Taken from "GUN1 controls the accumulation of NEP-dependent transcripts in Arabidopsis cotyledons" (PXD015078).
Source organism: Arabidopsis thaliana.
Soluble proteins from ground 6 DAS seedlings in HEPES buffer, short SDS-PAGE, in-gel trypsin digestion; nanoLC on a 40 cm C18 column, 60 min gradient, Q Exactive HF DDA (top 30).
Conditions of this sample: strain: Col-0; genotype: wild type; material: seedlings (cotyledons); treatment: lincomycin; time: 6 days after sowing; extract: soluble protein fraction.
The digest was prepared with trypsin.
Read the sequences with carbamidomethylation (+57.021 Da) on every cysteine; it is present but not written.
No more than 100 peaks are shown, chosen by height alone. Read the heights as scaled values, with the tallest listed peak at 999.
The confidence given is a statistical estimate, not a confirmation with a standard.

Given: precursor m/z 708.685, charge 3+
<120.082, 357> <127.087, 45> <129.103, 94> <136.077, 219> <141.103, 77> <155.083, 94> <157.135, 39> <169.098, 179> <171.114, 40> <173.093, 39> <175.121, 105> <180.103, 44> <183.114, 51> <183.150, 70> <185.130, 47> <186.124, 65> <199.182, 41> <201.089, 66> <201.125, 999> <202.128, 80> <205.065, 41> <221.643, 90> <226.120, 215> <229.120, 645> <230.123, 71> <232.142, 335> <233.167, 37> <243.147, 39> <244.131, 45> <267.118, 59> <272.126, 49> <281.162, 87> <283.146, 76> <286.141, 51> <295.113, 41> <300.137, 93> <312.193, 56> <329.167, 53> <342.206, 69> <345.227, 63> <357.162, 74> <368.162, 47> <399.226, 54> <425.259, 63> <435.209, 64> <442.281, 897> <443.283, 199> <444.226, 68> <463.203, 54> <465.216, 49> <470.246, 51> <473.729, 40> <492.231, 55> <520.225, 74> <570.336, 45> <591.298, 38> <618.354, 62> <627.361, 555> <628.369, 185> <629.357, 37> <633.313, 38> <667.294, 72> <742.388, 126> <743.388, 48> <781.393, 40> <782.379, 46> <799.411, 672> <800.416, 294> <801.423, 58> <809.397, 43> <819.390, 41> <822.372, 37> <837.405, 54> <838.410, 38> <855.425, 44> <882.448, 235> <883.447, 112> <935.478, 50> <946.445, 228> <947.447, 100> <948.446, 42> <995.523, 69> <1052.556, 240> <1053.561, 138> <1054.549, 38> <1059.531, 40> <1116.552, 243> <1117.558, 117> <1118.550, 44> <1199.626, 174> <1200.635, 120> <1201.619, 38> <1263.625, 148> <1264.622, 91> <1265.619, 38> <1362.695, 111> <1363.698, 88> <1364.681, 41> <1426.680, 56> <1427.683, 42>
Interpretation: DLIGPAMYFGLM(ox)GDGQPIGR
P(correct): 99%
PTMs: oxidation on M12 | Protein match: UDP-arabinopyranose mutase 2 (RGP2, Q9LFW1) | Protein's organism: Arabidopsis thaliana | Measured neutral mass: 2123.033 Da | Order not shown by the fragments: D1-L2, P5-M7
Annotated peaks:
175.121	y1 +R
232.142	y2 +G
345.227	y3 +I
442.281	y4 +P
221.643	y4^2+
570.336	y5 +Q
627.361	y6 +G
742.388	y7 +D
799.411	y8 +G
946.445	y9 +M(ox)
473.729	y9^2+
1059.531	y10 +L
1116.552	y11 +G
1263.625	y12 +F
1426.680	y13 +Y
229.120	b2 +DL
342.206	b3 +I
399.226	b4 +G
425.259	y4-NH3
781.393	y8-H2O
782.379	y8-NH3
882.448	y9-CH4SO
465.216	y9-NH3^2+
1052.556	y11-CH4SO
1199.626	y12-CH4SO
1362.695	y13-CH4SO
201.125	a2
127.087	int. GP-CO
141.103	int. PA-CO
155.083	int. GP
169.098	int. PA
171.114	int. IG
205.065	int. M(ox)G
226.120	int. QP
267.118	int. MY-CO
295.113	int. MY
300.137	int. PAM
357.162	int. GPAM
368.162	int. YFG
463.203	int. PAMY
667.294	int. PAMYFG
120.082	F immonium
136.077	Y immonium
202.128	a2 iso1
230.123	b2 iso1
443.283	y4 iso1
628.369	y6 iso1
743.388	y7 iso1
800.416	y8 iso1
801.423	y8 iso2
883.447	y9-CH4SO iso1
947.447	y9 iso1
948.446	y9 iso2
1053.561	y11-CH4SO iso1
1117.558	y11 iso1
1200.635	y12-CH4SO iso1
1264.622	y12 iso1
1265.619	y12 iso2
1363.698	y13-CH4SO iso1
1427.683	y13 iso1